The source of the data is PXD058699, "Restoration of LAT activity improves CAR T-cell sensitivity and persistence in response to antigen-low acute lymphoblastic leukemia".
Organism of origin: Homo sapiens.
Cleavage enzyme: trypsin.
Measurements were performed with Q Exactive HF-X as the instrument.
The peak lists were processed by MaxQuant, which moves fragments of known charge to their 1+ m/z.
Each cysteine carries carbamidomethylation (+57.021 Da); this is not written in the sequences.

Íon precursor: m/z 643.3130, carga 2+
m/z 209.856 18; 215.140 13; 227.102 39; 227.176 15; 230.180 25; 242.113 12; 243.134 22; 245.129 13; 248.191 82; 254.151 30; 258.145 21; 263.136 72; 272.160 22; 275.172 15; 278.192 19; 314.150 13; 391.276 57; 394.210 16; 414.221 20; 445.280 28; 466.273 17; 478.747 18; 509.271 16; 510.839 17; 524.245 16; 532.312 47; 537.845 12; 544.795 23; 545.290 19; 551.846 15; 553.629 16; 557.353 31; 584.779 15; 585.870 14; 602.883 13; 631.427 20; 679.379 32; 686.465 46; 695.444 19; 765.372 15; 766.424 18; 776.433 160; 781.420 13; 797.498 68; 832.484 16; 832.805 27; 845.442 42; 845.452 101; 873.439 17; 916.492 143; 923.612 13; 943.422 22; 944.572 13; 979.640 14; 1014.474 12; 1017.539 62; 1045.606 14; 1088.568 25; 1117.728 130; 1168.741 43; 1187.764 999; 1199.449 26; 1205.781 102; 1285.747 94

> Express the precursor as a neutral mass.
Neutral mass: 1284.611 Da; formula: (m/z − 1.00728) × 2.

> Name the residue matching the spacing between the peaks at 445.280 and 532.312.
The gap equals 87.032 and corresponds to serine (S), which has a residue mass of 87.032.

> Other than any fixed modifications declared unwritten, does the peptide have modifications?
Yes. The peptide carries the following: phosphorylation on S5.

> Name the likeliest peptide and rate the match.
VATAS(+79.97)PFSGLQK (99%)

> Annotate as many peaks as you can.
254.151 = b3-H2O; 258.145 = y2-NH3; 272.160 = b3; 275.172 = y2; 445.280 = y4; 509.271 = b6-H3PO4; 532.312 = y5; 544.795 = y11-H3PO4^2; 584.779 = y11-H2O^2; 679.379 = y6; 776.433 = y7; 845.452 = y8-H3PO4; 916.492 = y9-H3PO4; 943.422 = y8; 1014.474 = y9; 1017.539 = y10-H3PO4; 1088.568 = y11-H3PO4

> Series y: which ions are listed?
y2, y4, y5, y6, y7, y8 and y9.

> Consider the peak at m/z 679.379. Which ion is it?
At m/z 679.379: y6, corresponding to the last 6 residues (FSGLQK), charge 1+.